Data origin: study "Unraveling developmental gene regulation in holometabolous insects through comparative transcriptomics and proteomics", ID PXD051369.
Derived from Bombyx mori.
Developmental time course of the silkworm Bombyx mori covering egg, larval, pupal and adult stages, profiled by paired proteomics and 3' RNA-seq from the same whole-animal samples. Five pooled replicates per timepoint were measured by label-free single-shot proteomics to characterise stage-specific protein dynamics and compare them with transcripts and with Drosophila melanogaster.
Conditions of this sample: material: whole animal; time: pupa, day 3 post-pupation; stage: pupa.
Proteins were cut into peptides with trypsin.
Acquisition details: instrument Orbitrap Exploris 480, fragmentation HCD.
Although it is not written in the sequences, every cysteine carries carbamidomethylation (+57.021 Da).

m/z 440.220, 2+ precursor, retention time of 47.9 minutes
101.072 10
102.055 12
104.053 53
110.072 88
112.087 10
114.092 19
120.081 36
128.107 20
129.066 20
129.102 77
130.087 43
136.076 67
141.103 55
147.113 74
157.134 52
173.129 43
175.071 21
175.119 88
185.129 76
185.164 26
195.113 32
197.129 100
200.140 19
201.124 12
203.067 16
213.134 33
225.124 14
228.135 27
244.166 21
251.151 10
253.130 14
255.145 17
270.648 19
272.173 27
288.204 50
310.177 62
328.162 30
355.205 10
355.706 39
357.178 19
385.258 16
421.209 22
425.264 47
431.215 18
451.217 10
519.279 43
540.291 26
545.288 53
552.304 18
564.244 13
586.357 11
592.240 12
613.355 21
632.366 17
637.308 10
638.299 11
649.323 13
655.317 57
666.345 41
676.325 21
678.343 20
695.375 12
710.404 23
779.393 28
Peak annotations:
mz,ion
175.119,y1 +R
288.204,y2 +L
425.264,y3 +H
540.291,y4 +D
270.648,y4^2
655.317,y5 +D
328.162,y5^2
225.124,b2 +(pyro)-QI
592.240,b5 +DDH
637.308,y5-18
197.129,a2
564.244,a5
431.215,prec-18^2
101.072,immonium Q
110.072,immonium H
112.087,immonium R-17
Plausible peptides:
1. (pyro)-QIDDHLR, 0.99
Mods: cyclisation to pyroglutamate on the N-terminus
Monoisotopic mass: 878.4246 Da
Cleavages seen: 5 of 6
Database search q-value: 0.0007
Protein: Uncharacterized protein (101744156, A0A8R2AS30)
Taxon: Bombyx mori
Order taken from the database: Q1-I2